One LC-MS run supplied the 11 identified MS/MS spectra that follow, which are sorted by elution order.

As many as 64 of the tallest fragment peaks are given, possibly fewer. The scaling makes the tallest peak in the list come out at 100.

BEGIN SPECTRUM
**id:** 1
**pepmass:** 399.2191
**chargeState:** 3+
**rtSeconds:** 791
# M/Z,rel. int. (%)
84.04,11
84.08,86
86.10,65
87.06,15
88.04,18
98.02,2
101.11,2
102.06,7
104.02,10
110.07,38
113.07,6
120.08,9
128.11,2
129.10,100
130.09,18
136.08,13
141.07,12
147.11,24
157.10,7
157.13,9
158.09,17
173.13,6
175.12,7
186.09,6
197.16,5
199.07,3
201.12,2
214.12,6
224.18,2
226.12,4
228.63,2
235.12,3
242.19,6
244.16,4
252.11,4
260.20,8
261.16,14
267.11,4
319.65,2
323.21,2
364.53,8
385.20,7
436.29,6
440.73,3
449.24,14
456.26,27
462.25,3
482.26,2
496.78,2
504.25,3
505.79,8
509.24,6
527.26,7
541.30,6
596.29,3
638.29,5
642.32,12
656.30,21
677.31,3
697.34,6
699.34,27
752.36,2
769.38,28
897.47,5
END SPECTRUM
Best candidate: NALKIEEHNK
Confidence in the match: high
Other possibilities: nothing close
Residues the ladder does not order: E7-H8
Matched peaks:
ion	m/z
imm E-H2O	84.04
imm K-NH3	84.08
imm L/I	86.10
a1+	87.06
imm K	101.11
imm E	102.06
imm H	110.07
y1-H2O+	129.10
y1-NH3+	130.09
y1+	147.11
a2+	158.09
b2+	186.09
internal LK	242.19
internal HN	252.11
y2+	261.16
internal EH	267.11
y5-H2O++	319.65
y6++	385.20
y7-NH3++	440.73
y7++	449.24
y8-H2O++	496.78
y8++	505.79
y4-H2O+	509.24
y4+	527.26
y9++	541.30
y5-H2O+	638.29
y5+	656.30
y6-NH3+	752.36
y6+	769.38
y7+	897.47

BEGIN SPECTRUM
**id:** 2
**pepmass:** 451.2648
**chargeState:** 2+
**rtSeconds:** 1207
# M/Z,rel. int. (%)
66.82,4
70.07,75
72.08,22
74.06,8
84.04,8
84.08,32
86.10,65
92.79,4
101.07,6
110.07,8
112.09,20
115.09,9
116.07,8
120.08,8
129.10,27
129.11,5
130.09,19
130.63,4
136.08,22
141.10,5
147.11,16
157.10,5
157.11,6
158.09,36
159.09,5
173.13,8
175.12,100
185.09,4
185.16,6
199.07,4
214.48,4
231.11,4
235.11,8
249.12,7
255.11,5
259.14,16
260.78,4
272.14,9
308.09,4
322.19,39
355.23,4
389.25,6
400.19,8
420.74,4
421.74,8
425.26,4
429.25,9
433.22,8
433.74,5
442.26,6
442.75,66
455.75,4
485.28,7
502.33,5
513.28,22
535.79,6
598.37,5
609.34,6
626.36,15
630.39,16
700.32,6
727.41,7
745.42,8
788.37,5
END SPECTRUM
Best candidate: RDQLLTR
Confidence in the match: high
Other possibilities: nothing close
From protein: SPTA (MEDL_68691, A0A8S3VPY6)
Protein positions: 582-588
Species: Mytilus edulis
Residues the ladder does not order: none
Matched peaks:
ion	m/z
imm T	74.06
imm Q-NH3	84.04
imm L/I	86.10
imm Q	101.07
imm R-NH3	112.09
a1+	129.11
y1-H2O+	157.11
y1-NH3+	158.09
y1+	175.12
b2-NH3+	255.11
y2-NH3+	259.14
b2+	272.14
y3+	389.25
b3+	400.19
p-H2O++	442.26
p-NH3++	442.75
a4+	485.28
y4+	502.33
b4+	513.28
a5+	598.37
b5-NH3+	609.34
b5+	626.36
y5+	630.39
b6+	727.41
y6+	745.42

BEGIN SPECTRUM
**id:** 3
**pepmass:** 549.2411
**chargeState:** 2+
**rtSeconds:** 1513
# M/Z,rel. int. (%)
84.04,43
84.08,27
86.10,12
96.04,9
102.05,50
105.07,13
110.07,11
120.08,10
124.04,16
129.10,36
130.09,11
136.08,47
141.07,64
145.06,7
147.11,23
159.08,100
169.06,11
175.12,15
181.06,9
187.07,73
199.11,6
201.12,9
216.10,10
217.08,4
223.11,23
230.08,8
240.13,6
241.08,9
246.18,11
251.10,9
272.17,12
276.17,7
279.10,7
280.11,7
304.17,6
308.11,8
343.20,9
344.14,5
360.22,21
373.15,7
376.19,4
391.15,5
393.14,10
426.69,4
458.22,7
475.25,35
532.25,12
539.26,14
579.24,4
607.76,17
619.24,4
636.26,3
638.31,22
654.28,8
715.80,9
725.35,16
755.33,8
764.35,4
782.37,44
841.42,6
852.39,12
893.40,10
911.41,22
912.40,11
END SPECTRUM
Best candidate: GEEGSYDNVK
Confidence in the match: high
Other possibilities: nothing close
From protein: SLC13A2_3_5 (MEDL_1255, A0A8S3PP97)
Protein positions: 328-337
Species: Mytilus edulis
Residues the ladder does not order: G1-E2
Matched peaks:
ion	m/z
imm E-H2O	84.04
imm K-NH3	84.08
imm E	102.05
y1-H2O+	129.10
y1-NH3+	130.09
imm Y	136.08
internal GS	145.06
y1+	147.11
a2+	159.08
b2-H2O+	169.06
b2+	187.07
internal SY-CO	223.11
internal DN	230.08
y2+	246.18
internal SY	251.10
internal YD	279.10
y3-NH3+	343.20
y3+	360.22
internal YDN	393.14
y4-NH3+	458.22
y4+	475.25
y5+	638.31
y6+	725.35
y7-H2O+	764.35
y7+	782.37
y8-H2O+	893.40
y8+	911.41

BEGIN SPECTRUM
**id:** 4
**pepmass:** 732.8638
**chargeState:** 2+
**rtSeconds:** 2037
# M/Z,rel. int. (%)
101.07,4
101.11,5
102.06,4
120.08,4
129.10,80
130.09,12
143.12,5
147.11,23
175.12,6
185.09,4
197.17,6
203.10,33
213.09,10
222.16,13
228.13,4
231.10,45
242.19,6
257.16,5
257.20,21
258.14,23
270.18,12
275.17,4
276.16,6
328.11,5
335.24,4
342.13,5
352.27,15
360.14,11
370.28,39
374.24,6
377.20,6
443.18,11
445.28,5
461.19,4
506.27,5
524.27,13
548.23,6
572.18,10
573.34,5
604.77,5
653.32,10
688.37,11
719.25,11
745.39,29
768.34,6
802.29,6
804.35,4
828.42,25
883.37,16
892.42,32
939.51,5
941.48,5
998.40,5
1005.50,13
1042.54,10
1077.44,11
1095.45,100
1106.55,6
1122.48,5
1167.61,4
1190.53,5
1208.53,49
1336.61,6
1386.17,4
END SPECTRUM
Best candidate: KKLPDDDEFTEK
Confidence in the match: high
Other possibilities: nothing close
From protein: Guanylate cyclase (MEDL_20073, A0A8S3RGD5)
Protein positions: 1217-1228
Species: Mytilus edulis
Residues the ladder does not order: none
Matched peaks:
ion	m/z
a1+	101.11
imm E	102.06
imm F	120.08
y1-H2O+	129.10
y1-NH3+	130.09
y1+	147.11
internal PD-CO	185.09
internal TE-CO	203.10
internal PD	213.09
internal TE	231.10
internal KL	242.19
b2+	257.20
y2-H2O+	258.14
y2+	276.16
internal PDD	328.11
b3-H2O+	352.27
b3+	370.28
y3+	377.20
y4+	524.27
y9++	548.23
internal PDDDE	572.18
y10++	604.77
y5+	653.32
internal PDDDEF	719.25
y6+	768.34
y7+	883.37
y8+	998.40
y9-H2O+	1077.44
y9+	1095.45
y10-H2O+	1190.53
y10+	1208.53
y11+	1336.61

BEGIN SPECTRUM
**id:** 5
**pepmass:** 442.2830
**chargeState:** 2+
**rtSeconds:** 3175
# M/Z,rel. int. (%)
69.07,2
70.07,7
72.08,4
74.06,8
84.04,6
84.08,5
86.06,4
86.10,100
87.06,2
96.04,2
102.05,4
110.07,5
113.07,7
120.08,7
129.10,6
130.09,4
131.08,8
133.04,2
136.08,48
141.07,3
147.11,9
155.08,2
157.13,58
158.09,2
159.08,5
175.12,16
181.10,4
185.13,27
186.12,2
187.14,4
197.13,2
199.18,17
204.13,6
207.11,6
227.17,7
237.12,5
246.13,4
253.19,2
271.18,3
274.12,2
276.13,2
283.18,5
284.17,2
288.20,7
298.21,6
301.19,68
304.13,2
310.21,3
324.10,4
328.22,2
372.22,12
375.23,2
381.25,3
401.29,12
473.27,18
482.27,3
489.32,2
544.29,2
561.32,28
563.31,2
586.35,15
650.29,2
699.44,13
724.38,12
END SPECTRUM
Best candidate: AIIITAPGK
Confidence in the match: high
Other possibilities: nothing close
From protein: Enoyl-CoA hydratase domain-containing protein 3, mitochondrial (MEDL_43579, A0A8S3TPF0)
Protein positions: 78-86
Species: Mytilus edulis
Residues the ladder does not order: A1-I2
Matched peaks:
ion	m/z
imm P	70.07
imm T	74.06
imm K-NH3	84.08
imm L/I	86.10
y1-H2O+	129.10
y1-NH3+	130.09
y1+	147.11
internal PG	155.08
a2+	157.13
b2+	185.13
y2-H2O+	186.12
internal II-CO	199.18
y2+	204.13
internal II	227.17
y3-H2O+	283.18
b3+	298.21
y3+	301.19
internal IIT-H2O	310.21
internal IIT	328.22
y4+	372.22
y5+	473.27
y6+	586.35
y7+	699.44

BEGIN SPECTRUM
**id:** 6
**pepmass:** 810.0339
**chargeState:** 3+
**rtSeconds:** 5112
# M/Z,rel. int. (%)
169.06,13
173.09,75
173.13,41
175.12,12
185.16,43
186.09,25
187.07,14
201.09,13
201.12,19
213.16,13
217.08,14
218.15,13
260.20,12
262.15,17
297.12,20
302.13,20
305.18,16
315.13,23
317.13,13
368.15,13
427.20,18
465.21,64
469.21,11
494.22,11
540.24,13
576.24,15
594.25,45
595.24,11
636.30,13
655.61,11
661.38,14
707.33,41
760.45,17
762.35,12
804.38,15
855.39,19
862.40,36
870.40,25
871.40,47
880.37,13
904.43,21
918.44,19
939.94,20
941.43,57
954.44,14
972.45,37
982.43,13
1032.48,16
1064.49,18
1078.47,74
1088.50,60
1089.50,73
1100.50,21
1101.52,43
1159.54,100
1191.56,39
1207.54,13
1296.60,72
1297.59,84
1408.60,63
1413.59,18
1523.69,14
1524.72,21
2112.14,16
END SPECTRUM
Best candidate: TAEGQAM[Oxidation]AENIHAFAYLEC[Carbamidomethyl]SAK
Confidence in the match: high
Other possibilities: nothing close
From protein: RHOA (MEDL_35780, A0A8S3SVC9)
Protein positions: 185-206
Species: Mytilus edulis
Residues the ladder does not order: T1-A2, G4-M7, A8-I11, A21-K22
Matched peaks:
ion	m/z
b2+	173.09
y2-NH3+	201.12
y2+	218.15
internal EGQ-H2O	297.12
b3+	302.13
y3+	305.18
internal EGQ	315.13
internal HAFA	427.20
y4+	465.21
b5-H2O+	469.21
b6-H2O+	540.24
y5-H2O+	576.24
y5+	594.25
y6+	707.33
y15++	862.40
y7+	870.40
y8+	941.43
y9+	1088.50
y9+ 13C	1089.50
y10+	1159.54
y11+	1296.60
y11+ 13C	1297.59

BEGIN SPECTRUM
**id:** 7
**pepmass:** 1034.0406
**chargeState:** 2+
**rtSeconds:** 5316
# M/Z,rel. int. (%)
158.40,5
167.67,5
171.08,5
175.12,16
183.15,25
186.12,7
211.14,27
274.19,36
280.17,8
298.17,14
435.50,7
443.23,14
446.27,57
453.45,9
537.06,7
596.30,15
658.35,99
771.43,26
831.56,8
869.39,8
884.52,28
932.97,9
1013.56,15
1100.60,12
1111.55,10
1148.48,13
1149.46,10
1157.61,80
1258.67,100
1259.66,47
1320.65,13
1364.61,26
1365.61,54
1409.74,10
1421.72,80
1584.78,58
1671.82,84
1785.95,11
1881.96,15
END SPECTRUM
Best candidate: GKPLSYYTGSELLPDTVAR
Confidence in the match: high
Other possibilities: nothing close
Residues the ladder does not order: G1-K2, P3-L4, P14-D15, T16-A18
Matched peaks:
ion	m/z
y1+	175.12
internal PL-CO	183.15
b2+	186.12
internal PL	211.14
internal PLS-H2O	280.17
internal PLS	298.17
y4+	446.27
y6+	658.35
y7+	771.43
y8+	884.52
y17-NH3++	932.97
y9+	1013.56
y10+	1100.60
y11+	1157.61
y12+	1258.67
b13+	1409.74
y13+	1421.72
y14+	1584.78
y15+	1671.82
y17+	1881.96

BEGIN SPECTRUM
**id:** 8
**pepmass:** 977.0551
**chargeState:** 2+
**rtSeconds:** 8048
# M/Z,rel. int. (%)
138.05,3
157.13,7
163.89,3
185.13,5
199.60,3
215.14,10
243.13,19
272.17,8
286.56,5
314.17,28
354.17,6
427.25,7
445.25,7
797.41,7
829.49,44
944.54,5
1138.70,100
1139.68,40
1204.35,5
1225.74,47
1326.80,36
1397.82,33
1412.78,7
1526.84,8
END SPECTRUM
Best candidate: ALELEATSPIVPFTVIPR
Confidence in the match: high
Other possibilities: nothing close
From protein: TTC7 (MEDL_64937, A0A8S3VAK3)
Protein positions: 779-796
Species: Mytilus edulis
Residues the ladder does not order: A1-L2, A6-T7, P9-V11, P12-I16, P17-R18
Matched peaks:
ion	m/z
a2+	157.13
b2+	185.13
internal LE-CO	215.14
internal LE	243.13
y2+	272.17
b3+	314.17
b4+	427.25
b8-H2O+	797.41
y7+	829.49
y10+	1138.70
y11+	1225.74
y13+	1397.82
y14+	1526.84

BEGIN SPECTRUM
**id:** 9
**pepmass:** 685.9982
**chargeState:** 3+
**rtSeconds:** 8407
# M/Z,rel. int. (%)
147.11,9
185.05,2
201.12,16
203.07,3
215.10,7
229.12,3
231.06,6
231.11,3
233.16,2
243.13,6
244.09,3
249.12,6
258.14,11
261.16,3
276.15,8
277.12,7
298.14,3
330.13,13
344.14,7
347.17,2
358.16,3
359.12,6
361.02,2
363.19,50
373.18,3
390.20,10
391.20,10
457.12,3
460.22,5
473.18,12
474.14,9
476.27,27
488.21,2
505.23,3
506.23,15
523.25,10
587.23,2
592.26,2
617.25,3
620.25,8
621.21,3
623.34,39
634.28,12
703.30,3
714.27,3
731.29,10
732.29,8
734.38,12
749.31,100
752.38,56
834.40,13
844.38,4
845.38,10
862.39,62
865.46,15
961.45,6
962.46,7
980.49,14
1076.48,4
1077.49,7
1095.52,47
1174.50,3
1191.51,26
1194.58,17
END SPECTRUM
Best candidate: KFDDQDIVDDIEFLSEK
Confidence in the match: high
Other possibilities: nothing close
From protein: V-type proton ATPase subunit H (MEDL_20398, A0A8S3RBV9)
Protein positions: 301-317
Species: Mytilus edulis
Residues the ladder does not order: K1-D3
Matched peaks:
ion	m/z
y1+	147.11
internal LS	201.12
internal DD-CO	203.07
internal VD	215.10
internal DI	229.12
internal DD	231.06
internal FL-CO	233.16
internal IE	243.13
internal DQ	244.09
internal EF-CO	249.12
y2-H2O+	258.14
internal FL	261.16
y2+	276.15
internal EF	277.12
internal VDD	330.13
internal DDI	344.14
internal DIE	358.16
internal DDQ	359.12
y3+	363.19
b3-H2O+	373.18
internal IEF	390.20
b3+	391.20
internal DDIE	473.18
internal DDQD	474.14
y4+	476.27
b4-H2O+	488.21
internal DIEF	505.23
b4+	506.23
b5-NH3+	617.25
y5+	623.34
b5+	634.28
b6-H2O+	731.29
b6-NH3+	732.29
y6-H2O+	734.38
b6+	749.31
y6+	752.38
a7+	834.40
b7-H2O+	844.38
b7+	862.39
y7+	865.46
b8+	961.45
b8+ 13C	962.46
y8+	980.49
b9+	1076.48
y9-H2O+	1077.49
y9+	1095.52
b10-NH3+	1174.50
b10+	1191.51
y10+	1194.58

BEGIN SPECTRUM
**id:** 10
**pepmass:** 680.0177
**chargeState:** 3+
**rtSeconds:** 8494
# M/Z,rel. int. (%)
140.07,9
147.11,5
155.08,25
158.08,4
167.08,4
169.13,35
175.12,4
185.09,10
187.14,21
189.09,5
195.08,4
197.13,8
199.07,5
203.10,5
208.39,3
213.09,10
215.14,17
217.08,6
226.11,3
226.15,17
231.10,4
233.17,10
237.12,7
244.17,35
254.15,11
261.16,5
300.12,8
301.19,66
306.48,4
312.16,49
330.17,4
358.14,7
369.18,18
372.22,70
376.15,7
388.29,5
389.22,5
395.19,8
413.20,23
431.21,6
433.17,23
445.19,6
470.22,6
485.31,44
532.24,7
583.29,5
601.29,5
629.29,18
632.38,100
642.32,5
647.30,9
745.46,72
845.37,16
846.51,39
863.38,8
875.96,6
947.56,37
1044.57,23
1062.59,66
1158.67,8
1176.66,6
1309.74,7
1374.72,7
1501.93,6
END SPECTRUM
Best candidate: ETYGPVDTLDTTLFLAGPK
Confidence in the match: high
Other possibilities: nothing close
From protein: pyruvate carboxylase (MEDL_25754, A0A8S3RTJ0)
Protein positions: 1080-1098
Species: Mytilus edulis
Residues the ladder does not order: E1-T2, Y3-V6, D7-T8
Matched peaks:
ion	m/z
y1+	147.11
internal GP	155.08
internal PV-CO	169.13
internal TL-CO	187.14
internal DT-CO	189.09
internal PV	197.13
internal DT-H2O	199.07
a2+	203.10
b2-H2O+	213.09
internal TL	215.14
internal DT	217.08
y2-H2O+	226.15
b2+	231.10
internal LF-CO	233.17
y2+	244.17
internal GPV	254.15
internal LF	261.16
y3+	301.19
internal PVD	312.16
internal DTL	330.17
internal GPVD	369.18
y4+	372.22
b3-H2O+	376.15
internal FLAG	389.22
internal PVDT	413.20
b4-H2O+	433.17
y5+	485.31
b6-H2O+	629.29
y6+	632.38
b6+	647.30
y7+	745.46
b8-H2O+	845.37
y8+	846.51
b8+	863.38
y9+	947.56
y10-H2O+	1044.57
y10+	1062.59
y13-NH3+	1374.72

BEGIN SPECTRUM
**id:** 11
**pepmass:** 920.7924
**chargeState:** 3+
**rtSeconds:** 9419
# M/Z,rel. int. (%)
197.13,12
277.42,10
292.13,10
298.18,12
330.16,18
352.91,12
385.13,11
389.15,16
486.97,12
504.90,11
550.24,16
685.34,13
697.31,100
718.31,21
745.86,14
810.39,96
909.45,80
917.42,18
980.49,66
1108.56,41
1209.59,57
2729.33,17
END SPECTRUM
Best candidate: LDTLC[Carbamidomethyl]DLYETLTITQAVIFC[Carbamidomethyl]NTR
Confidence in the match: fairly high
Other possibilities: nothing close
From protein: RNA helicase (MEDL_16796, A0A8S3R558)
Protein positions: 376-398
Species: Mytilus edulis
Residues the ladder does not order: L1-D6, L7-I13, C20-R23
Matched peaks:
ion	m/z
internal LC[Carbamidomethyl]D	389.15
y4+	550.24
y5+	697.31
b6+	718.31
y6+	810.39
y7+	909.45
y8+	980.49
y9+	1108.56
y10+	1209.59

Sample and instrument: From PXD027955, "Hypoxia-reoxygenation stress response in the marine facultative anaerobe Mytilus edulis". Sample origin: Mytilus edulis. Recorded for this sample: material: digestive gland mitochondria; extract: phosphoprotein enrichment; treatment: normoxic control. Digestion: trypsin. The mass spectrometer used for acquisition was Q Exactive.